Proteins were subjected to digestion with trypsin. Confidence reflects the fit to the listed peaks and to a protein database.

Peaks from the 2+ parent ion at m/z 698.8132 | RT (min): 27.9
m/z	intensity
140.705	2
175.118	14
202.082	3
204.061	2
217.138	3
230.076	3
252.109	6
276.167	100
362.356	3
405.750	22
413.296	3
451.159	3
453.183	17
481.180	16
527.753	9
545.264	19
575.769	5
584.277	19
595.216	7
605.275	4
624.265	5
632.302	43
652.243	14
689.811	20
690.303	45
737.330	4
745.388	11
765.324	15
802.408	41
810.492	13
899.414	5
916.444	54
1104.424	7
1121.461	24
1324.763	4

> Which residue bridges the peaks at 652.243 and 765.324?
The interval measures 113.081 and matches leucine or isoleucine (L/I), residue mass 113.084.

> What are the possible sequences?
NDGGHNGISGPDTR [99%]

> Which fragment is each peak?
276.167 -> y2, 916.444 -> y9, 690.303 -> prec-NH3^2, 632.302 -> y6, 802.408 -> y8, 1121.461 -> b12, 689.811 -> prec-H2O^2, 545.264 -> y5, 584.277 -> y12^2, 453.183 -> a5, 481.180 -> b5, 765.324 -> b8, 652.243 -> b7, 175.118 -> y1, 745.388 -> y7, 1104.424 -> b12-NH3, 595.216 -> b6, 252.109 -> HN internal, 899.414 -> y9-NH3, 575.769 -> y12-NH3^2, 737.330 -> a8, 230.076 -> b2, 202.082 -> a2